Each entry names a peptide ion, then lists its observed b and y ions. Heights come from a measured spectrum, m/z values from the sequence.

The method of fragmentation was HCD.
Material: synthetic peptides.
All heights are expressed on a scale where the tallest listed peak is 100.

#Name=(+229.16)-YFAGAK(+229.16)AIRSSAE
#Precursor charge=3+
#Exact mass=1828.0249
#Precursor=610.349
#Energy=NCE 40
148.060 [41.99] y1
219.098 [16.00] y2
393.234 [66.02] b1
540.302 [36.01] b2
545.825 [7.00] y8^2+
548.831 [87.99] b6^2+
549.263 [10.00] y5
581.343 [5.00] y9^2+
584.350 [93.99] b7^2+
609.854 [25.00] y10^2+
611.339 [100.00] b3
640.892 [39.99] b8^2+
645.372 [39.99] y11^2+
662.347 [12.00] y6
668.361 [27.00] b4
718.907 [60.01] y12^2+
733.384 [18.99] y7
739.398 [14.00] b5
1090.642 [6.00] y8
1218.700 [7.00] y10
1289.737 [7.00] y11

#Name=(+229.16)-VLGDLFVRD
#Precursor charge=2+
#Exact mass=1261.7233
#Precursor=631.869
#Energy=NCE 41
290.146 [5.00] y2
329.239 [23.00] b1
389.214 [4.00] y3
442.323 [10.00] b2
499.344 [5.00] b3
536.283 [5.00] y4
565.350 [4.00] b8^2+
614.371 [100.00] b4
649.367 [58.98] y5
727.455 [54.00] b5
764.394 [4.00] y6
821.415 [11.00] y7
874.524 [29.00] b6
934.499 [22.00] y8
973.592 [6.00] b7

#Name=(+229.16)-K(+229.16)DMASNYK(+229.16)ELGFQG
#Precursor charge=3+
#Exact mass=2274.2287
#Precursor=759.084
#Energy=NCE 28
204.098 [30.24] y2
294.218 [6.98] b1^2+
351.166 [9.31] y3
351.731 [100.00] b2^2+
408.188 [6.98] y4
417.251 [23.25] b3^2+
452.770 [23.25] b4^2+
496.286 [23.25] b5^2+
521.272 [9.31] y5
553.307 [32.57] b6^2+
587.428 [4.65] b1
634.839 [20.94] b7^2+
702.455 [4.65] b2
813.468 [30.24] b8^2+
833.496 [2.33] b3
877.989 [41.88] b9^2+
904.533 [4.65] b4
934.531 [30.24] b10^2+
963.042 [37.22] b11^2+
991.565 [2.33] b5
1007.572 [9.31] y7
1036.576 [32.57] b12^2+
1105.608 [4.65] b6
1170.636 [4.65] y8
1268.671 [2.33] b7
1284.679 [2.33] y9
1371.711 [2.33] y10
1442.748 [2.33] y11
1573.788 [4.65] y12

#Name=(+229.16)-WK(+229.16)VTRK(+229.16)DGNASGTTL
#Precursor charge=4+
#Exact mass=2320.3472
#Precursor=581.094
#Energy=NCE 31
132.102 [44.43] y1
233.150 [55.57] y2
534.675 [55.57] b7^3+
644.386 [11.11] b11^3+
663.393 [33.33] b12^3+
697.076 [100.00] b13^3+
730.758 [55.57] b14^3+

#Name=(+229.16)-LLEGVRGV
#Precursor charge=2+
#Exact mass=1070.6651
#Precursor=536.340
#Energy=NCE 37
118.086 [5.00] y1
175.108 [13.00] y2
331.209 [4.00] y3
343.254 [38.99] b1
430.277 [2.00] y4
449.290 [30.00] b6^2+
456.338 [25.00] b2
477.800 [5.00] b7^2+
487.299 [100.00] y5
585.381 [29.00] b3
616.341 [11.00] y6
642.402 [41.99] b4
729.425 [24.00] y7
741.471 [18.99] b5

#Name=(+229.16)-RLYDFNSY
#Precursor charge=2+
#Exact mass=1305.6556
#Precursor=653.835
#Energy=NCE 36
182.081 [18.01] y1
269.113 [13.00] y2
386.271 [7.00] b1
389.226 [100.00] b4^2+
462.761 [9.00] b5^2+
499.355 [2.00] b2
519.782 [35.01] b6^2+
563.298 [8.00] b7^2+
662.419 [5.00] b3
777.446 [34.01] b4
924.514 [10.00] b5
1038.557 [15.00] b6

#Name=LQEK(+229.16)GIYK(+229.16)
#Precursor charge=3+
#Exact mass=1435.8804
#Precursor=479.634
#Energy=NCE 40
242.150 [16.00] b2
371.193 [1.00] b3
376.276 [47.00] y1
533.855 [24.00] y5^2+
539.339 [100.00] y2
598.376 [32.01] y6^2+
652.423 [8.00] y3
662.405 [5.00] y7^2+
709.445 [23.00] y4
728.450 [1.00] b4
785.472 [4.00] b5

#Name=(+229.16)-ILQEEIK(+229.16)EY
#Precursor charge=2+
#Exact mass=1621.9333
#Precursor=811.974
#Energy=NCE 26
343.254 [79.98] b1
456.338 [46.00] b2
584.397 [26.00] b3
656.916 [58.98] b7^2+
668.382 [30.00] y3
713.440 [26.00] b4
721.437 [100.00] b8^2+
781.466 [27.00] y4
842.482 [32.01] b5
910.508 [22.00] y5
955.566 [17.00] b6
1039.551 [23.00] y6
1167.609 [27.00] y7
1280.694 [56.98] y8

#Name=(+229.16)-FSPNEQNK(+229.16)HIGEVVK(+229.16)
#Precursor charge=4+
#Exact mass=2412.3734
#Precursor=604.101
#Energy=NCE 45
376.276 [66.02] y1
377.239 [34.01] b1
437.284 [3.00] y6^2+
464.271 [100.00] b2
475.344 [47.00] y2
514.281 [5.00] b9^3+
561.323 [2.00] b3
570.982 [2.00] b11^3+
574.413 [20.00] y3
613.997 [2.00] b12^3+
675.366 [45.00] b4
702.388 [26.00] b8^2+
703.455 [6.00] y4
741.464 [2.00] y9^2+
760.477 [52.98] y5
770.917 [5.00] b9^2+
804.409 [23.00] b5
827.459 [5.00] b10^2+
873.561 [12.00] y6
920.491 [1.00] b12^2+
932.468 [9.00] b6
1010.620 [3.00] y7
1046.510 [11.00] b7

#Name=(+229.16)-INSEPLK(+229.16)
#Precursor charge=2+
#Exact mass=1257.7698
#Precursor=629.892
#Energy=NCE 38
343.254 [35.01] b1
376.276 [46.00] y1
457.297 [18.01] b2
489.360 [5.00] y2
544.329 [15.00] b3
586.413 [100.00] y3
673.372 [56.01] b4
715.455 [9.00] y4
770.425 [6.00] b5
802.487 [11.00] y5
883.509 [8.00] b6
916.530 [30.00] y6

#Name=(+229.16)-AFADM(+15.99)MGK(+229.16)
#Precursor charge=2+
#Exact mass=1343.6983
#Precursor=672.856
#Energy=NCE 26
301.207 [39.99] b1
448.276 [20.00] b2
634.340 [100.00] b4
711.373 [39.99] y4
1044.506 [20.00] y7

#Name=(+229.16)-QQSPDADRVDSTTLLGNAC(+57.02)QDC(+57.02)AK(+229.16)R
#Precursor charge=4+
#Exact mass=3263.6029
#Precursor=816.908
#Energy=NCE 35
175.119 [46.44] y1
302.211 [7.14] y3^2+
358.229 [53.56] b1
382.226 [100.00] y4^2+
439.739 [3.57] y5^2+
486.287 [35.72] b2
503.769 [3.57] y6^2+
564.286 [21.42] b8^2+
573.319 [46.44] b3
583.784 [3.57] y7^2+
619.303 [10.71] y8^2+
671.333 [67.87] b10^2+
676.324 [10.71] y9^2+
704.835 [35.72] y10^2+
761.377 [35.72] y11^2+
763.445 [14.28] y4
765.373 [35.72] b12^2+
785.399 [82.13] b5
815.897 [32.15] b13^2+
817.919 [60.69] y12^2+
827.411 [53.56] y20^3+
856.436 [14.28] b6
868.443 [10.71] y13^2+
872.439 [32.15] b14^2+
878.472 [7.14] y5
898.104 [3.57] y22^3+
918.967 [7.14] y14^2+
927.115 [7.14] y23^3+
928.981 [14.28] b15^2+
957.492 [17.86] b16^2+
962.483 [35.72] y15^2+
969.801 [10.71] y24^3+
971.463 [39.28] b7
1014.513 [17.86] b17^2+
1019.996 [14.28] y16^2+
1030.838 [21.42] b24^3+
1050.032 [7.14] b18^2+
1069.530 [10.71] y17^2+
1147.581 [7.14] y18^2+
1166.561 [14.28] y7
1237.598 [10.71] y8
1251.590 [17.86] b21^2+
1351.641 [3.57] y9
1408.662 [28.56] y10
1521.746 [10.71] y11

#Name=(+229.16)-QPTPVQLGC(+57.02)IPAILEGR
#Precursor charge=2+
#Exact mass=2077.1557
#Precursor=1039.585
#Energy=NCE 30
175.119 [4.00] y1
232.140 [15.00] y2
358.229 [100.00] b1
361.183 [4.00] y3
455.282 [5.00] b2
474.267 [8.00] y4
556.329 [31.01] b3
587.351 [2.00] y5
658.388 [1.00] y6
752.450 [10.00] b5
755.441 [27.00] y7
761.924 [11.00] y14^2+
812.448 [1.00] y15^2+
860.974 [17.00] y16^2+
868.525 [5.00] y8
880.509 [10.00] b6
993.593 [9.00] b7
1028.556 [5.00] y9
1050.615 [3.00] b8
1085.577 [26.00] y10
1198.661 [16.00] y11
1210.645 [9.00] b9
1323.729 [16.00] b10
1326.720 [14.00] y12
1425.788 [3.00] y13
1491.819 [2.00] b12
1522.841 [38.99] y14
1604.903 [3.00] b13
1623.889 [4.00] y15
1717.987 [1.00] b14
1720.941 [75.00] y16
1847.030 [3.00] b15
1904.051 [2.00] b16